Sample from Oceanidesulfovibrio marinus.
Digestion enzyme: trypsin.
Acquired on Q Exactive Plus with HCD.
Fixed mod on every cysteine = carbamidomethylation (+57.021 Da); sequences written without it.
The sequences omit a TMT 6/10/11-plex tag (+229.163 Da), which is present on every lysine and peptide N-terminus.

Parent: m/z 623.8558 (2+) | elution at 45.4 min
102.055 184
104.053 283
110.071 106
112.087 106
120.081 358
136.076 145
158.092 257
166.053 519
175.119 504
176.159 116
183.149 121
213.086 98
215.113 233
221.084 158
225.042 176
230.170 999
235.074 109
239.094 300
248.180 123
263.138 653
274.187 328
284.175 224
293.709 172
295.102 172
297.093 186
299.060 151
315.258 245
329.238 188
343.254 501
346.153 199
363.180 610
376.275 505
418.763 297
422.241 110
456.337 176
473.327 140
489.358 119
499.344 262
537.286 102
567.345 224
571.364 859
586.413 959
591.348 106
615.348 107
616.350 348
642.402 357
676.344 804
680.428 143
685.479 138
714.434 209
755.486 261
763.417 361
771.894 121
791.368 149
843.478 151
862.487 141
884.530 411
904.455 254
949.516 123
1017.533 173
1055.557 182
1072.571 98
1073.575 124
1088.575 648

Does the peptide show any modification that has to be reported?
No modifications to list.

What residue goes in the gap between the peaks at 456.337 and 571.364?
Spacing 115.027 -> aspartate (D), residue mass 115.027.

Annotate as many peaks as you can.
y1+ (175.119), y3+ (363.180), y6+ (676.344), y7+ (791.368), y8+ (904.455), b1+ (343.254), b2+ (456.337), b3+ (571.364), b4+ (642.402), b5+ (755.486), b6+ (884.530), y1-NH3+ (158.092), y2-NH3+ (215.113), y3-NH3+ (346.153), a1+ (315.258), immonium E (102.055), immonium M (104.053), immonium R-NH3 (112.087), intact tag (230.170)

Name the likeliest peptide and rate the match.
LLDAIEMGR 99%
Probable co-eluting peptide: GVISQEETLVPLK (3+, m/z 624.38): y1+ (376.275), y2+ (489.358), b3+ (499.344), y3+ (586.413), y4+ (685.479), b5+ (714.434), b6+ (843.478)